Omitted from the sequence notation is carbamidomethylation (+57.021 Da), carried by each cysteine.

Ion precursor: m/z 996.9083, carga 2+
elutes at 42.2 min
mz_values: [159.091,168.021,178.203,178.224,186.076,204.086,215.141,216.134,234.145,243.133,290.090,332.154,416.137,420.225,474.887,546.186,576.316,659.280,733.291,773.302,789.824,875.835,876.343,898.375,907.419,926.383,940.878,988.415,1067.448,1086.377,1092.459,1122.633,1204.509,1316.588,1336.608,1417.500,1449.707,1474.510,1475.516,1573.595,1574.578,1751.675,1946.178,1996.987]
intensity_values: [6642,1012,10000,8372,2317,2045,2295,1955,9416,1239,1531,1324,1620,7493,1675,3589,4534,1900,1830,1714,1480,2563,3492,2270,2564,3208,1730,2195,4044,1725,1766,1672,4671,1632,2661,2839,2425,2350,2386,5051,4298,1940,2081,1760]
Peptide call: IEGDNEMHCSEDGVWSK
How sure: very strong
Next best: none close
PTMs: only the fixed ones
Chemical formula: C81H121N23O32S2
Calculated mass: 1991.7989 Da
Error: +1.6 ppm
Measured neutral mass: 1991.802 Da
Order not fixed by the main ion series: I1-E2, G3-D4, N5-M7, S10-D12, S16-K17
Peaks accounted for: y2 234.145 | y3 420.225 | immonium W 159.091 | b14 1573.595 | y10 1204.509 | y5 576.316 | y9 1067.448 | b12 1417.500 | y8 907.419 | b13 iso1 1475.516 | b13 1474.510 | a2 215.141 | y2-18 216.134 | y11-18(2+) 659.280 | y13(2+) 789.824 | b2 243.133

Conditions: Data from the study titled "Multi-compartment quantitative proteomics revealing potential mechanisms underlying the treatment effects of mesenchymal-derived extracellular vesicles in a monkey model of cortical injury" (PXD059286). Material from Macaca mulatta was analysed. Enzyme: trypsin. Which instrument and fragmentation? Orbitrap Fusion Lumos and HCD.